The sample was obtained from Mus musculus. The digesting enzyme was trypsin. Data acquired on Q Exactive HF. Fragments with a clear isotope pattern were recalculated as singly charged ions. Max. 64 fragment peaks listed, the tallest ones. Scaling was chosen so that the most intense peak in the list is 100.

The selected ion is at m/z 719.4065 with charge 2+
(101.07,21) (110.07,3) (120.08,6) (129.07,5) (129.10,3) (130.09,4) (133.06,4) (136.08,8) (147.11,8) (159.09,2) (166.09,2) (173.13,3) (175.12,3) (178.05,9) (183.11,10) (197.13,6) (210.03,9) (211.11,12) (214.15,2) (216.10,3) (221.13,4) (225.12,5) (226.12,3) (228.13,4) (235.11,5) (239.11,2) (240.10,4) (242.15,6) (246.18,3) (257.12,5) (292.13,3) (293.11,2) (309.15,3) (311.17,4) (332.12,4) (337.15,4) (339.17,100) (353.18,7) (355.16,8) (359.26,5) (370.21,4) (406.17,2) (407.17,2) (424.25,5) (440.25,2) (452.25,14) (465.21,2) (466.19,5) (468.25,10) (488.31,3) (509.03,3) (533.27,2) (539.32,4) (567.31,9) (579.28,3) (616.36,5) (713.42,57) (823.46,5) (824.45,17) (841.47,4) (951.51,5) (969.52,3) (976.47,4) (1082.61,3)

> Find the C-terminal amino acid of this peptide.
The residue is lysine (K).

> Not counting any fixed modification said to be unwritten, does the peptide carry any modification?
None to report.

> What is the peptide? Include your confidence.
1. QVQLQQPGAELVK, 0.99

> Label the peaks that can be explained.
| m/z | ion |
|---|---|
| 101.07 | a(1) |
| 129.07 | internal-GA |
| 129.10 | y(1)-H2O |
| 130.09 | y(1)-NH3 |
| 147.11 | y(1) |
| 211.11 | b(2)-NH3 |
| 214.15 | internal-QL-CO |
| 226.12 | internal-QP |
| 228.13 | b(2) |
| 242.15 | internal-QL |
| 246.18 | y(2) |
| 257.12 | internal-QQ |
| 339.17 | b(3)-NH3 |
| 355.16 | internal-PGAE |
| 359.26 | y(3) |
| 370.21 | internal-QLQ |
| 452.25 | b(4)-NH3 |
| 468.25 | internal-PGAEL |
| 488.31 | y(4) |
| 567.31 | internal-PGAELV |
| 616.36 | y(6) |
| 713.42 | y(7) |
| 823.46 | y(8)-H2O |
| 824.45 | y(8)-NH3 |
| 841.47 | y(8) |
| 1082.61 | y(10) |